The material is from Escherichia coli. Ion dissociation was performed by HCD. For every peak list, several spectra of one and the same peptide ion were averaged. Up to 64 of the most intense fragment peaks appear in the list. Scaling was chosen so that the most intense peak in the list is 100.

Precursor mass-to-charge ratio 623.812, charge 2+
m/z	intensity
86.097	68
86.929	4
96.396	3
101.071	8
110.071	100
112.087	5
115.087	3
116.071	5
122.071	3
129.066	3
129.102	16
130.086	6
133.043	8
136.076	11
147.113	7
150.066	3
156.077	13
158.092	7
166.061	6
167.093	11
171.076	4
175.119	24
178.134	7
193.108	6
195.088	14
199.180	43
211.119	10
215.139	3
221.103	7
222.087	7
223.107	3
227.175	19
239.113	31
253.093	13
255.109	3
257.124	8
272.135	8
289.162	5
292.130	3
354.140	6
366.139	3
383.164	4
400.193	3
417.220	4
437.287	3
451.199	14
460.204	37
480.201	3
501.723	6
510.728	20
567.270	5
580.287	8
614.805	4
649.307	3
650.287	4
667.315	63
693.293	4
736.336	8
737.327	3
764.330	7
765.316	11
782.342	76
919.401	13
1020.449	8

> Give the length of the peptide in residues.
10 residues long.

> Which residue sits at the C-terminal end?
It is arginine (R).

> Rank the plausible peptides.
LLTHN(+0.98)SYQNR (prob. 0.99)

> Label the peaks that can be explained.
H immonium 110.071
y6 782.342
L/I immonium 86.097
a2 199.180
y7^2 460.204
TH internal 239.113
y1 175.119
y8^2 510.728
b2 227.175
y7-H2O^2 451.199
HN(+0.98) internal 253.093
y7 919.401
y6-NH3 765.316
Y immonium 136.076
TH-CO internal 211.119
Q immonium 101.071
y8 1020.449
y2-NH3 272.135
y1-NH3 158.092
y6-H2O 764.330
TH-H2O internal 221.103
y8-H2O^2 501.723
THN(+0.98) internal 354.140
y9^2 567.270
R-NH3 immonium 112.087
y2 289.162
y5-NH3 650.287
y6-NH3^2 383.164
y3 417.220
precursor-H2O^2 614.805
y3-NH3 400.193
LT internal 215.139
YQ internal 292.130

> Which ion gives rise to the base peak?
Identity of m/z 110.071: H immonium - the immonium ion of histidine.

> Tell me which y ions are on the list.
y1, y2, y3, y6, y7, y8 and y9.

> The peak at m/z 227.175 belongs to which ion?
The ion observed at m/z 227.175 is b2. It represents the first 2 residues (LL), charge 1+.